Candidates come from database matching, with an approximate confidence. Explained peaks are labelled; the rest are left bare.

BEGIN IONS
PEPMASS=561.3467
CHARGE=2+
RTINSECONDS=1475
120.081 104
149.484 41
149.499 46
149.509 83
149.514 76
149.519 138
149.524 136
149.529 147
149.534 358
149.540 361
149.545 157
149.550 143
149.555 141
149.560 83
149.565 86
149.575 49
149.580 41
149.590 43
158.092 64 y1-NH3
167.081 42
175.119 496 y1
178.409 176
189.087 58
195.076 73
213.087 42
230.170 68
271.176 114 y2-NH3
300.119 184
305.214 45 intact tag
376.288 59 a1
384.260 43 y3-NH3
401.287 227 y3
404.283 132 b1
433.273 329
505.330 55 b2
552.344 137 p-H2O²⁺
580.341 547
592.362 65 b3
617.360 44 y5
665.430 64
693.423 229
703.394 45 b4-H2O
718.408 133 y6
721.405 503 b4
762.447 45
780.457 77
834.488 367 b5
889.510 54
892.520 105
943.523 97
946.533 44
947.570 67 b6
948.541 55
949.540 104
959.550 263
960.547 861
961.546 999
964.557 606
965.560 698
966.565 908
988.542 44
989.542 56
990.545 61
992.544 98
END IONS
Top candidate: [TMTpro]-VTSELLR, 0.99
Mods: a TMTpro tag on the N-terminus
Formula: C43[13C]7H89N11[15N]2O15
Calculated mass: 1120.6777 Da
Mass error: +1.1 ppm
Explained intensity: 22%
Observed mass: 1120.679 Da
Order not shown by the fragments: none

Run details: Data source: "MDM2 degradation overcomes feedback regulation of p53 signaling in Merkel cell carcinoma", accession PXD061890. Species sampled: Homo sapiens. The protein sample was treated with trypsin for digestion. Fragment spectra were generated by HCD and measured on Orbitrap Fusion Lumos.